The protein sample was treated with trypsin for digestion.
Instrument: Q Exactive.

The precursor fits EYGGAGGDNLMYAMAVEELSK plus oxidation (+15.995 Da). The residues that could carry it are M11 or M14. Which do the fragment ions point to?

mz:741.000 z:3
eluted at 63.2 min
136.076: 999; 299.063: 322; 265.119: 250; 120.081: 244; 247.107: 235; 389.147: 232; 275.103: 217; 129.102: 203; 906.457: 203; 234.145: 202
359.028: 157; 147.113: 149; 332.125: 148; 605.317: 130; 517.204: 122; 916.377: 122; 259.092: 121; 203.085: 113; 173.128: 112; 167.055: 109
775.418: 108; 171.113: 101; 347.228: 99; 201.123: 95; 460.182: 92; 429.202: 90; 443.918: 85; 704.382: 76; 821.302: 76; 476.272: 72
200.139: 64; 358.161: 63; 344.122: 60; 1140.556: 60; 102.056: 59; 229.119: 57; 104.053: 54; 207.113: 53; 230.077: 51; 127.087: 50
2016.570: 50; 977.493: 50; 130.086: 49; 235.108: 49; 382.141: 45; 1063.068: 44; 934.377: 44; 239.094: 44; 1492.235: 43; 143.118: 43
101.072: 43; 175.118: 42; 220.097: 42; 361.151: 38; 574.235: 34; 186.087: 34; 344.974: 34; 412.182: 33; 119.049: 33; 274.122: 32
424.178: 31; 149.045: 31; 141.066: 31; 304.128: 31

M11 is the modified position, so the peptide reads EYGGAGGDNLM(ox)YAMAVEELSK. For y8+ at 906.457, y9+ at 977.493 and y10+ at 1140.556, M11 gives a match and placement on M14 gives none.

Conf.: very strong, 99%
Fragment assignments: a1+ = 102.056; imm M = 104.053; y1-H2O+ = 129.102; y1-NH3+ = 130.086; imm Y = 136.076; int AV-CO = 143.118; y1+ = 147.113; int AV = 171.113; int LS-CO = 173.128; int GGA = 186.087; int LS = 201.123; int AM = 203.085; int YA-CO = 207.113; int VE = 229.119; int DN = 230.077; y2+ = 234.145; int YA = 235.108; int EE = 259.092; a2+ = 265.119; int AMA = 274.122; b2-H2O+ = 275.103; b3-H2O+ = 332.125; int GGDN = 344.122; y3+ = 347.228; int VEE = 358.161; int M(ox)YA = 382.141; b4-H2O+ = 389.147; b5-H2O+ = 460.182; y4+ = 476.272; b6-H2O+ = 517.204; y5+ = 605.317; y6+ = 704.382; y7+ = 775.418; b9+ = 821.302; y8+ = 906.457; b10-H2O+ = 916.377; b10+ = 934.377; y9+ = 977.493; y10+ = 1140.556